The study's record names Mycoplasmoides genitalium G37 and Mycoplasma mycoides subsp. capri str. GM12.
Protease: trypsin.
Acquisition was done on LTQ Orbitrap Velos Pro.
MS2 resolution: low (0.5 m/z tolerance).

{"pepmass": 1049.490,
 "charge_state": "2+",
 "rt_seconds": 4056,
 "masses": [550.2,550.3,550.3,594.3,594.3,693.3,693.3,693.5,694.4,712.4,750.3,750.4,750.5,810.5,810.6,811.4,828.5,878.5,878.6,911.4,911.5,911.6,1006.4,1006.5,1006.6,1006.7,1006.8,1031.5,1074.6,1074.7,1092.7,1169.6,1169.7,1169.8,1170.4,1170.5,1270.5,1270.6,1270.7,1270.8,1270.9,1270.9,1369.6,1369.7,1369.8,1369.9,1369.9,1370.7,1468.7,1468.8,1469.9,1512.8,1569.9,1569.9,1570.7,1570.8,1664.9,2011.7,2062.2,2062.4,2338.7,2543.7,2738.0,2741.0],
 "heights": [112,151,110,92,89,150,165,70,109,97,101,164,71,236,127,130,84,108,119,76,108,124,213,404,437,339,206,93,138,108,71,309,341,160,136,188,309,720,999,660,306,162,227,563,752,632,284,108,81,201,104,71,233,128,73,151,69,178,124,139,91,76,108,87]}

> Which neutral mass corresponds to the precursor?
Mass (neutral) 2096.965 Da, computed as (m/z − 1.00728) × 2.

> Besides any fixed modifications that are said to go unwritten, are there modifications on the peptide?
Yes, specifically carbamidomethylation on C17.

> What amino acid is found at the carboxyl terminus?
Lysine [K].

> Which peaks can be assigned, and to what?
550.3: y4
712.4: b7-NH3
750.4: y6
810.5: b8-H2O
828.5: b8
878.6: y7
911.6: b9-H2O
1006.6: y9
1074.6: b10-H2O
1092.7: b10
1169.7: y10
1270.7: y11
1369.8: y12
1468.8: y13
1469.9: y13 isotope
1569.9: y14
1664.9: y15-H2O

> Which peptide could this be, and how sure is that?
EGNDLTVVTYGAQTVDC[Carbamidomethyl]QK
Confidence: firm, 99%

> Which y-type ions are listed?
y4, y6, y7, y9, y10, y11, y12, y13 and y14.

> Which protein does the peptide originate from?
Pyruvate dehydrogenase E1 component subunit beta (pdhB, A0AAE2EIP0, Mycoplasma mycoides), residues 201 to 219.

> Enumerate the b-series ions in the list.
b8 and b10.

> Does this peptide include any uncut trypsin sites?
Missed sites: 0.